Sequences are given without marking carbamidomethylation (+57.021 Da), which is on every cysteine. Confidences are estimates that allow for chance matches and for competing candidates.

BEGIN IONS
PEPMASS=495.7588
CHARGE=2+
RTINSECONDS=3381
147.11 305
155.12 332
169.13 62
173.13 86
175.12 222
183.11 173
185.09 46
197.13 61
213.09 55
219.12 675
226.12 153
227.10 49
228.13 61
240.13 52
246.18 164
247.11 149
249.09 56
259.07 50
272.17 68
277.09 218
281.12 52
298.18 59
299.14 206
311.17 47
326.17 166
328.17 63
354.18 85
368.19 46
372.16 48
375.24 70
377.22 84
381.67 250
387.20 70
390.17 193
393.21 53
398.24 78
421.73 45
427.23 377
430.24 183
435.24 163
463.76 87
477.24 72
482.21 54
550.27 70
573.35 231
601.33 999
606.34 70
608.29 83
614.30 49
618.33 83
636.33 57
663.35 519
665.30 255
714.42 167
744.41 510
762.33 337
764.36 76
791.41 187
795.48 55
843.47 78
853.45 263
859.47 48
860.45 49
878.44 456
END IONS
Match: M[+15.9949]VGNPVMVK
Confidence in the match: 99%
Not ruled out: none
Modifications: oxidation on M1; Formula: C42H75N11O12S2; Monoisotopic mass: 989.5038 Da; Intensity explained: 27%; Bonds covered: 6 of 8; Species: Bdellovibrio bacteriovorus
Ions assigned:
- y1, 147.11
- b2-CH4SO, 183.11
- a2, 219.12
- b3-CH4SO, 240.13
- y2, 246.18
- b2, 247.11
- int(NPV), 311.17
- int(PVM), 328.17
- b4-CH4SO, 354.18
- int(VGNP), 368.19
- y3, 377.22
- parent-CH4SO 2+, 463.76
- y5, 573.35
- b6, 614.30
- y7, 744.41
- y8, 843.47

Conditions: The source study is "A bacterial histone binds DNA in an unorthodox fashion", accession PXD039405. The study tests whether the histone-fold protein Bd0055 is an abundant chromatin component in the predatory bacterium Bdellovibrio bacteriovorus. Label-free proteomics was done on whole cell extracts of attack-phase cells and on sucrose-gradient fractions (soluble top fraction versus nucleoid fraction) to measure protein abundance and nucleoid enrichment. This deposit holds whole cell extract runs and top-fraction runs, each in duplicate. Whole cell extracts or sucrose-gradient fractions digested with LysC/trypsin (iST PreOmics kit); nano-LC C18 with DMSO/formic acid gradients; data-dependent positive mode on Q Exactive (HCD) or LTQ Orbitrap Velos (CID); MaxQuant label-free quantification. Experimental condition: organism: Bdellovibrio bacteriovorus; material: cells; extract: whole cell extract; method: Q Exactive, HCD, 120 min gradient. For digestion, trypsin was used. Peptide fragmentation: HCD.